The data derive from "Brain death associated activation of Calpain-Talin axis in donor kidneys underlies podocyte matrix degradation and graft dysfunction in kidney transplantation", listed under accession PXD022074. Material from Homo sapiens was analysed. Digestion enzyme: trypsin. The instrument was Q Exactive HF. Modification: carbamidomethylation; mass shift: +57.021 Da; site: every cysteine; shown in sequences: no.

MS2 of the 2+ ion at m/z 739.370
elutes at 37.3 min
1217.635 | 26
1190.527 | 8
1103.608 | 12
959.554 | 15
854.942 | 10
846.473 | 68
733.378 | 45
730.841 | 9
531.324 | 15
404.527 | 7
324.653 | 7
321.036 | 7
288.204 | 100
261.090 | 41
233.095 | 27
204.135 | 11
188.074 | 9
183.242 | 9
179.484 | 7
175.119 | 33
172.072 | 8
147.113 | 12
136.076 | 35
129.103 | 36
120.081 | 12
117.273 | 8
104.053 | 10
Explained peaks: 104.05 is immonium M; 172.07 is internal NG; 175.12 is y1+; 233.10 is a2+; 261.09 is b2+; 288.20 is y2+; 531.32 is y4+; 733.38 is y6+; 846.47 is y7+; 959.55 is y8+; 1103.61 is y10+; 1190.53 is b11+; 1217.64 is y11+
ID: MENGSILSDKDLR (prob. 99%)
Modified residues: none
Intensity explained: 70%
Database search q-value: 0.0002
Observed mass: 1476.725 Da
Order not shown by the fragments: M1-E2, G4-S5, S8-D9, K10-D11